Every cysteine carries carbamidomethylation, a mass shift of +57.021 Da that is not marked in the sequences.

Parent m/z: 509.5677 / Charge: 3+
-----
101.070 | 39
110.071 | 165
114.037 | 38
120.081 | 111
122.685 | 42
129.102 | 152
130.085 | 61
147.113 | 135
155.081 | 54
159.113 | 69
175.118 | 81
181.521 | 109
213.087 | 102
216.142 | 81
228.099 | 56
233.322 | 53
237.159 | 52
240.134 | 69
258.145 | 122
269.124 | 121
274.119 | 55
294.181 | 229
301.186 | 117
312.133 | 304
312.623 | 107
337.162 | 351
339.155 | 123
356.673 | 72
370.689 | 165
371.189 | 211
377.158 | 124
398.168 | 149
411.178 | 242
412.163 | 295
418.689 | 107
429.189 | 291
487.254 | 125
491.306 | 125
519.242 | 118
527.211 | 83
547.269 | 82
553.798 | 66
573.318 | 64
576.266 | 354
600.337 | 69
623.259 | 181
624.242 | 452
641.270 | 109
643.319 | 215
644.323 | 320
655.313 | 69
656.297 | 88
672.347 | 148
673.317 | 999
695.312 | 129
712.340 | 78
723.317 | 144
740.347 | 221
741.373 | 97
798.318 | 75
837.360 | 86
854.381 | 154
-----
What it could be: {"QYHPDVNPGNEEK": "high"}
Formula: C65H95N19O24
Theoretical neutral mass: 1525.6797 Da
Share of listed intensity explained: 60%
Protein's organism: Toxoplasma gondii
Stretches of unproven order: Q1-H3, P4-D5, V6-N7, N10-E12
Fragment assignments: y1+ = 147.113, y4+ = 519.242, y5+ = 576.266, y6+ = 673.317, y6++ = 337.162, b3+ = 429.189, b5+ = 641.270, b7+ = 854.381, y1-H2O+ = 129.102, y1-NH3+ = 130.085, y2-H2O+ = 258.145, y6-NH3+ = 656.297, b2-H2O+ = 274.119, b3-H2O+ = 411.178, b3-NH3+ = 412.163, b5-H2O+ = 623.259, b5-NH3+ = 624.242, b5-H2O++ = 312.133, b5-NH3++ = 312.623, b6-NH3+ = 723.317, b7-NH3+ = 837.360, b7-H2O++ = 418.689, a1+ = 101.070, internal-PG = 155.081, internal-PD = 213.087, internal-NPG = 269.124, internal-PGNE = 398.168, internal-PGNEE = 527.211, Imm-H = 110.071

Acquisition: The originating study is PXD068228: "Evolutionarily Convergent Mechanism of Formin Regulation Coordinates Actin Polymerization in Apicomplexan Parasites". Material from Toxoplasma gondii ME49 was analysed. Conditions of this sample: strain: ME49; extract: in-gel tryptic digest. Cleavage enzyme: trypsin. Instrument for these spectra: Orbitrap Eclipse.